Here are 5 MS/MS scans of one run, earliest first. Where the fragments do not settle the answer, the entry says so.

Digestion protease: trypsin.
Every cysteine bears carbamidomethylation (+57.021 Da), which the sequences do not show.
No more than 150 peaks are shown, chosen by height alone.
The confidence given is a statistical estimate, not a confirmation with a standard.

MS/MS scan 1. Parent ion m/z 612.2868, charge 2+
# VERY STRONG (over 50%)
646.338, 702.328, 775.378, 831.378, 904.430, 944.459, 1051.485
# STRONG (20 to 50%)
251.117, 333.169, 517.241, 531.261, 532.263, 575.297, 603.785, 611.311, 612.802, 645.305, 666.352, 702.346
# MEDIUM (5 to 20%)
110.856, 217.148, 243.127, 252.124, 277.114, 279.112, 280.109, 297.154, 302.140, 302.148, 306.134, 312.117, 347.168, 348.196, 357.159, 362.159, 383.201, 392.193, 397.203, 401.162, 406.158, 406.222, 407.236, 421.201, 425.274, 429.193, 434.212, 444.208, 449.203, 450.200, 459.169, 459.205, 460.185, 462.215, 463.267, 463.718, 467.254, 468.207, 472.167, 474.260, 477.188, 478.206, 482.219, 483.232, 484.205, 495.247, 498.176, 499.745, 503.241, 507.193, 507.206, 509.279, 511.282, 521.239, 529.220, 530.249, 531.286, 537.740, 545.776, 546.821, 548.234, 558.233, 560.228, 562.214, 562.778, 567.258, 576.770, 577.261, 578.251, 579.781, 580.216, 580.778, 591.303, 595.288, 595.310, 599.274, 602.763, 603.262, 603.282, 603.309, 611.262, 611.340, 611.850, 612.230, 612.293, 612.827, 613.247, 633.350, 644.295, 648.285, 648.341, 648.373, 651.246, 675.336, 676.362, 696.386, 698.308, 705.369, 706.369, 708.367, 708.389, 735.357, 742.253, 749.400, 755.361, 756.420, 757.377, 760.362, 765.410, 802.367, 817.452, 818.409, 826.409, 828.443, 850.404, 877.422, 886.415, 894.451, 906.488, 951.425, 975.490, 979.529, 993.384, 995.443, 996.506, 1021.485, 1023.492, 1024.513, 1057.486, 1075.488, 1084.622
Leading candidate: FMLEGNPVCR with an M+1 precursor (prob. 0.99)
Monoisotopic mass: 1221.5634 Da
Share of listed intensity explained: 22%
Observed mass: 1222.559 Da (M+1 peak)
Peak assignments:
434.212: y3
531.261: y4
645.305: y5
702.328: y6
831.378: y7
944.459: y8
1075.488: y9
279.112: b2
392.193: b3
521.239: b4
578.251: b5
463.718: y8-H2O++
1057.486: y9-H2O
503.241: b4-H2O
251.117: a2
603.282: precursor-NH3++
532.263: y4 M+1
603.785: precursor-NH3++ M+1

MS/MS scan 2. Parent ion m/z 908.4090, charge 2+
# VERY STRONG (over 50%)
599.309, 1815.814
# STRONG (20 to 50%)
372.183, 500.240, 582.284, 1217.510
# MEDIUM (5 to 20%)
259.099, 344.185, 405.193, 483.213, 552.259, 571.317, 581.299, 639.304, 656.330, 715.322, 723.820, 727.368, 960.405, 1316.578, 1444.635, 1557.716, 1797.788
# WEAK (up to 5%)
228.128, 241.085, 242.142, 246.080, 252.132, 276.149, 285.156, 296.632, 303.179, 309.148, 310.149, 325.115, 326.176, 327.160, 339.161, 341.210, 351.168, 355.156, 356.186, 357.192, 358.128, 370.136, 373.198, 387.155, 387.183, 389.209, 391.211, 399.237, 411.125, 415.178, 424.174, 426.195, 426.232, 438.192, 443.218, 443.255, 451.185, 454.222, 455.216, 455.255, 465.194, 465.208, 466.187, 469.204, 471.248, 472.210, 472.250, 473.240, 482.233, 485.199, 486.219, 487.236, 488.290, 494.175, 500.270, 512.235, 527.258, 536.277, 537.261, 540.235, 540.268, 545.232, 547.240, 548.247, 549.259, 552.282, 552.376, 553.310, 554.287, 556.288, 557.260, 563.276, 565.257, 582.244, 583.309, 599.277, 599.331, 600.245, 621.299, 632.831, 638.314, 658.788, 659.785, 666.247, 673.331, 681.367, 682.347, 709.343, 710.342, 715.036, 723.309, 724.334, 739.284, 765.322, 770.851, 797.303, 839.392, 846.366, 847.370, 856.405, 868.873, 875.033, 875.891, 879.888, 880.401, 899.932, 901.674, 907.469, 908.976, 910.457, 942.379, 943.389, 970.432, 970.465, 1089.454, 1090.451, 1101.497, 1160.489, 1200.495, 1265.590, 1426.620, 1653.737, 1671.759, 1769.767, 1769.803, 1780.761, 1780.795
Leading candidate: not identified
Observed mass: 1814.803 Da

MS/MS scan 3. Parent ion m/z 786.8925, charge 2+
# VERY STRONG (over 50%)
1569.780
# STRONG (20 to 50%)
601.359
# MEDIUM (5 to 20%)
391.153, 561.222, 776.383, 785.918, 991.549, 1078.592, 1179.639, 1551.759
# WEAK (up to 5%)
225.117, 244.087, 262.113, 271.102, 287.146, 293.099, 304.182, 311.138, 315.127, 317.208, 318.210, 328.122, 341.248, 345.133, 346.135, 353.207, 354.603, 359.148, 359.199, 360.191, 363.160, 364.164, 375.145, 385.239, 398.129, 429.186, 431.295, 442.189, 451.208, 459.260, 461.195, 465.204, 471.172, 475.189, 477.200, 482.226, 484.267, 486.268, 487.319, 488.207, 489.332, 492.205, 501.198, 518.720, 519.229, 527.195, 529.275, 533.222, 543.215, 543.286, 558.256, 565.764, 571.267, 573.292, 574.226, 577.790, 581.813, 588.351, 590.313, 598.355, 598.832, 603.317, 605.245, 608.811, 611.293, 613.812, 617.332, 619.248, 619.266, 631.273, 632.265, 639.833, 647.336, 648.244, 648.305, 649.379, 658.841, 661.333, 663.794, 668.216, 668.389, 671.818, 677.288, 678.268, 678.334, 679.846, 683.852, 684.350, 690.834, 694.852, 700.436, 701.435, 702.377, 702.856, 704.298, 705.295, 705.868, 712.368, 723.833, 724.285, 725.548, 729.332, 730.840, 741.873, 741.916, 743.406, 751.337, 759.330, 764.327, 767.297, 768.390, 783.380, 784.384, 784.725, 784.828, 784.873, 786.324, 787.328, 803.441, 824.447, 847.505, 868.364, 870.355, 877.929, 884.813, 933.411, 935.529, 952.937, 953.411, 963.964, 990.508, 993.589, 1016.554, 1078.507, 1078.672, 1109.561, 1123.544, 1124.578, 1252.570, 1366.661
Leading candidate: FGGETSGSFVNGILGK with an M+3 precursor (prob. 0.90)
Monoisotopic mass: 1568.7835 Da
Share of listed intensity explained: 44%
Observed mass: 1571.770 Da (M+3 peak)
Peak assignments:
487.319: y5
601.359: y6
700.436: y7
847.505: y8
991.549: y10
1078.592: y11
1179.639: y12
590.313: y12++
262.113: b3
391.153: b4
492.205: b5
870.355: b9
1366.661: b14
459.260: y9-NH3++
581.813: y12-NH3++
702.856: y15-H2O++
561.222: b6-H2O
705.295: b8-H2O
776.383: precursor-H2O++
1569.780: precursor
701.435: y7 M+1

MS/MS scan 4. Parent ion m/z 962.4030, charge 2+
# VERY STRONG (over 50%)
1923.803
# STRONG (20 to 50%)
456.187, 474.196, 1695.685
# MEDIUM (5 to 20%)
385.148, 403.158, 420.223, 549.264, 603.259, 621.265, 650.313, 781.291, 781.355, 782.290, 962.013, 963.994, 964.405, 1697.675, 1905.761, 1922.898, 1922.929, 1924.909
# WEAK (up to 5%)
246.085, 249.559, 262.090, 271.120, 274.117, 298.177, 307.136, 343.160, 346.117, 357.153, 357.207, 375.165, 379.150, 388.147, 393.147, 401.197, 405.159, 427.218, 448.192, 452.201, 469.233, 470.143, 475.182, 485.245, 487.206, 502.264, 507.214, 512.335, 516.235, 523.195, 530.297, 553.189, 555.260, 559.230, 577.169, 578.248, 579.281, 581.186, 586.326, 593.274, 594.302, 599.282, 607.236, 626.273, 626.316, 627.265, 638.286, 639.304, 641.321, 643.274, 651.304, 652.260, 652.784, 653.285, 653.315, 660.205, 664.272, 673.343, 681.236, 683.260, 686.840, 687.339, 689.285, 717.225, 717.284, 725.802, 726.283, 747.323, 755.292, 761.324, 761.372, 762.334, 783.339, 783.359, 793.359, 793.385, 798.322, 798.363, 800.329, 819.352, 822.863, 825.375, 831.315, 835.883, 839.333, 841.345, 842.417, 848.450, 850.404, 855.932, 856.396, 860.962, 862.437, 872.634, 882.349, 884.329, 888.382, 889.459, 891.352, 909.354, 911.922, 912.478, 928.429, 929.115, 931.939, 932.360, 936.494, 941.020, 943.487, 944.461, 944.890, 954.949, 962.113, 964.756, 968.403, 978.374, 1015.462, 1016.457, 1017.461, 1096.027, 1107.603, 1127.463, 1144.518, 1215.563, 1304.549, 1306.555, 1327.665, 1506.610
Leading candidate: [Carbamyl]-EVMAFCQSFMTELCK (prob. 0.80)
Observed mass: 1922.791 Da
Peak assignments:
307.136: y2
420.223: y3
549.264: y4
650.313: y5
781.355: y6
928.429: y7
1015.462: y8
652.260: y10++
725.802: y11++
761.324: y12++
403.158: b3
474.196: b4
621.265: b5
781.291: b6
909.354: b7
643.274: y10-H2O++
717.284: y11-NH3++
385.148: b3-H2O
456.187: b4-H2O
603.259: b5-H2O
891.352: b7-H2O
978.374: b8-H2O
375.165: a3
1923.803: precursor
523.195: FCQS internal
782.290: b6 M+1
1016.457: y8 M+1
1017.461: y8 M+2

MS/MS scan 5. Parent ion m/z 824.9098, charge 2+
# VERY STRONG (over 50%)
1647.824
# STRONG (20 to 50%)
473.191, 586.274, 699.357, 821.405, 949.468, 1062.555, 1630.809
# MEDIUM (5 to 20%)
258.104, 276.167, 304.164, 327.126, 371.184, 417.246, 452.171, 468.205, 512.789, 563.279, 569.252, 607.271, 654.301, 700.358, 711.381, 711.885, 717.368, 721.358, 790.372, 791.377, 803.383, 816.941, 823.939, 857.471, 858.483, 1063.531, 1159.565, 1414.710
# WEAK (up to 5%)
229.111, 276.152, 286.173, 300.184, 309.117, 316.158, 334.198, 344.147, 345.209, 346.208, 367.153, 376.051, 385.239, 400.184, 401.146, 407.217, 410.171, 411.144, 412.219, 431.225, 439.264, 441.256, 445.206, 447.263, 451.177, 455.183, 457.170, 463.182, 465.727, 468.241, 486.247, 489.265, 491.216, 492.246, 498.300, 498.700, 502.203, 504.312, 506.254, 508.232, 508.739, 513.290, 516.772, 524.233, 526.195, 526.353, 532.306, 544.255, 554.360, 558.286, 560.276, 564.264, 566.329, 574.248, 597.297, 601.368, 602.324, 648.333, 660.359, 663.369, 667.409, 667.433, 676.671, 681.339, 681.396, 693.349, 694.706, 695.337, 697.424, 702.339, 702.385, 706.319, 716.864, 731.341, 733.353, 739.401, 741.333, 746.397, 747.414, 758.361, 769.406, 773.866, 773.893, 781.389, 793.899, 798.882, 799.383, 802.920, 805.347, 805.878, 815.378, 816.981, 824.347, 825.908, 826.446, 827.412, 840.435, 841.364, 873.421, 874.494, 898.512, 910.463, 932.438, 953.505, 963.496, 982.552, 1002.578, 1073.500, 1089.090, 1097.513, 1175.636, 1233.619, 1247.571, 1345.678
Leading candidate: TNQELIQTLDDVMK with an M+1 precursor (prob. 0.99)
Monoisotopic mass: 1646.8185 Da
Share of listed intensity explained: 40%
Observed mass: 1647.805 Da (M+1 peak)
Peak assignments:
492.246: y4
607.271: y5
821.405: y7
949.468: y8
1062.555: y9
1175.636: y10
716.864: y12++
773.893: y13++
473.191: b4
586.274: b5
699.357: b6
827.412: b7
702.339: y6-H2O
803.383: y7-H2O
932.438: y8-NH3
1414.710: y12-H2O
327.126: b3-NH3
455.183: b4-H2O
569.252: b5-NH3
681.339: b6-H2O
910.463: b8-H2O
316.158: a3
558.286: a5
1647.824: precursor
700.358: b6 M+1
717.368: y12++ M+1